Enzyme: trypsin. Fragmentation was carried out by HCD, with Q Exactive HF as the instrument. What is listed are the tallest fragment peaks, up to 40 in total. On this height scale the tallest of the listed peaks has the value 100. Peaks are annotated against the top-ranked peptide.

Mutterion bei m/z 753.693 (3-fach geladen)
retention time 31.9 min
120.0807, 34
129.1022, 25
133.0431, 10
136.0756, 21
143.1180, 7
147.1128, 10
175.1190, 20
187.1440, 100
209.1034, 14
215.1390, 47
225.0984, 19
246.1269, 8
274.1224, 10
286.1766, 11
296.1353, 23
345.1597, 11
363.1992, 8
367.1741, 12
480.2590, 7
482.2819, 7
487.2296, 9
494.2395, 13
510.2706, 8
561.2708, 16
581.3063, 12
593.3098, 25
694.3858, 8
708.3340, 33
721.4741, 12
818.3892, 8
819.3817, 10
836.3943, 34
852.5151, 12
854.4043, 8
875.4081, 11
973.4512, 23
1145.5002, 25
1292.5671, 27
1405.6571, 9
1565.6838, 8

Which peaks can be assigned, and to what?
  120.0807 imm. F
  133.0431 imm. C(cam)
  175.1190 y1
  187.1440 a2
  209.1034 int HA
  215.1390 b2
  225.0984 int SH
  246.1269 int LC[Carbamidomethyl]-28
  274.1224 int LC[Carbamidomethyl]
  286.1766 b3
  296.1353 int ASH
  345.1597 int ALC[Carbamidomethyl]
  363.1992 y3
  367.1741 int ASHA
  487.2296 y8^2+
  494.2395 y4
  510.2706 b5
  581.3063 b6
  593.3098 y5
  694.3858 b7
  708.3340 y6
  818.3892 y7-18
  836.3943 y7
  875.4081 y15^2+
  973.4512 y8
  1145.5002 y10
  1292.5671 y11
  1405.6571 y12
  1565.6838 y13

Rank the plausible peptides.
{"TLASHALC[Carbamidomethyl]IFGDHQDVMSTR": 0.99}

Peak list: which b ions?
b2, b3, b5, b6 and b7.